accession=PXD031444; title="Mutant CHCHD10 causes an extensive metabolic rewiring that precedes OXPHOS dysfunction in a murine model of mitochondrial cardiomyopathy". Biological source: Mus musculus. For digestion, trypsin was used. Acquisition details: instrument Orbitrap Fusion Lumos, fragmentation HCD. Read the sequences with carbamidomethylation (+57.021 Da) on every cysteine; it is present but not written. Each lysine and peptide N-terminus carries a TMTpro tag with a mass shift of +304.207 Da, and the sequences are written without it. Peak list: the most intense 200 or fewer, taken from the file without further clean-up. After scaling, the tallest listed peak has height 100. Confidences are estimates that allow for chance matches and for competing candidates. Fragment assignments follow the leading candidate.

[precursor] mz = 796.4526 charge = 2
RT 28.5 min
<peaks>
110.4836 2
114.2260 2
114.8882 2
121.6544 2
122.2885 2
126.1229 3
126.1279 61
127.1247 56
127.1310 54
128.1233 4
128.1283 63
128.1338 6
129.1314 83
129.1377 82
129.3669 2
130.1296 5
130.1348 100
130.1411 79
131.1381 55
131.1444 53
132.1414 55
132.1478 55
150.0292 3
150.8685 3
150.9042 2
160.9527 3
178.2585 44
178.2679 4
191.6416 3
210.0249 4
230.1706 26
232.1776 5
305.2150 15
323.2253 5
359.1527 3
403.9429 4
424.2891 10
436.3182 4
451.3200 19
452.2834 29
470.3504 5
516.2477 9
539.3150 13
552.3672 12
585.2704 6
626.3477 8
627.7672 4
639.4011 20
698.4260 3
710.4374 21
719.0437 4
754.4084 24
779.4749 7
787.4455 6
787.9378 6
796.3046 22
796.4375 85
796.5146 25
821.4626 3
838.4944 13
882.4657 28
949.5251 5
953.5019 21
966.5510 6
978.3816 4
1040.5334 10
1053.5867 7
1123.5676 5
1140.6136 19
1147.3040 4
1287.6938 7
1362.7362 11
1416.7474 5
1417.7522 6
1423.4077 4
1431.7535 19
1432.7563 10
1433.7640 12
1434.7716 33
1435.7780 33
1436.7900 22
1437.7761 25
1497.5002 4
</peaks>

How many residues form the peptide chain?
It contains 9 residues.

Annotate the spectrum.
126.1229 tag reporter, 126.1279 tag reporter, 127.1247 tag reporter, 127.1310 tag reporter, 128.1233 tag reporter, 128.1283 tag reporter, 128.1338 tag reporter, 129.1314 tag reporter, 129.1377 tag reporter, 130.1296 tag reporter, 130.1348 tag reporter, 130.1411 tag reporter, 131.1381 tag reporter, 131.1444 tag reporter, 132.1414 tag reporter, 132.1478 tag reporter, 305.2150 tag ion, 424.2891 a1, 451.3200 y1, 452.2834 b1, 539.3150 b2, 552.3672 y2, 626.3477 b3, 639.4011 y3, 710.4374 y4, 754.4084 b4, 787.4455 p-H2O 2+, 821.4626 y5-NH3, 838.4944 y5, 882.4657 b5, 949.5251 y6-NH3, 953.5019 b6, 966.5510 y6, 1040.5334 b7, 1053.5867 y7, 1123.5676 b8-H2O, 1140.6136 y8

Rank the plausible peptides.
FSSQQASTK [99%]

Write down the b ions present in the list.
b1, b2, b3, b4, b5, b6 and b7.

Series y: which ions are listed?
y1, y2, y3, y4, y5, y6, y7 and y8.

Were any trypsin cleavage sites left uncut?
No missed sites.